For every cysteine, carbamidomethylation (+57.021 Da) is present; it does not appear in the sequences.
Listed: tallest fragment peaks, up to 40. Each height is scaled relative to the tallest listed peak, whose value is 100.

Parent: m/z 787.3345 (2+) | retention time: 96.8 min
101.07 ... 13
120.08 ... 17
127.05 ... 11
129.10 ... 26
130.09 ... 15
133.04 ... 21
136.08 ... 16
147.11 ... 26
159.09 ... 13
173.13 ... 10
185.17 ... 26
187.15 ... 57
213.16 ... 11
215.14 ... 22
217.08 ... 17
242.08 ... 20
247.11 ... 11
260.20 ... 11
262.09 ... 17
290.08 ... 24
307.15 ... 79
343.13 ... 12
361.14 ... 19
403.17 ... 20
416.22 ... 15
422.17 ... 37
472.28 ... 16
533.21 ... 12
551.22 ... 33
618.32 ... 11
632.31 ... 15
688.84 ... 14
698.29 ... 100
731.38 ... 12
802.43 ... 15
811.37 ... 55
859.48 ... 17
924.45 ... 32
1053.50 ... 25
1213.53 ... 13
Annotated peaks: [(698.29, "y5"), (307.15, "y2"), (811.37, "y6"), (422.17, "y3"), (551.22, "y4"), (924.45, "y7"), (147.11, "y1"), (129.10, "y1-H2O"), (1053.50, "y8"), (290.08, "int CE"), (133.04, "imm(C(cam))"), (403.17, "int CEL"), (242.08, "b3-H2O"), (361.14, "b4"), (120.08, "imm(F)"), (262.09, "int TC"), (217.08, "int N(+0.98)T"), (130.09, "y1-NH3"), (1213.53, "y9"), (533.21, "y4-H2O"), (343.13, "b4-H2O"), (127.05, "b2-H2O")]
Plausible peptides:
* GSN(+0.98)TCELIFEDCK (99%)
Chemical formula: C64H100N16O26S2; Calculated monoisotopic mass: 1572.6436 Da; Intensity explained: 68%; Bond coverage: 9 of 12; Protein: Isovaleryl-CoA dehydrogenase, mitochondrial (IVD, P26440); Residues: 250-262; Organism: Homo sapiens

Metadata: The sample is from Homo sapiens. Sample conditions: method: Q Exactive, LC-MS/MS. Protein cleavage by trypsin. Fragmentation | HCD.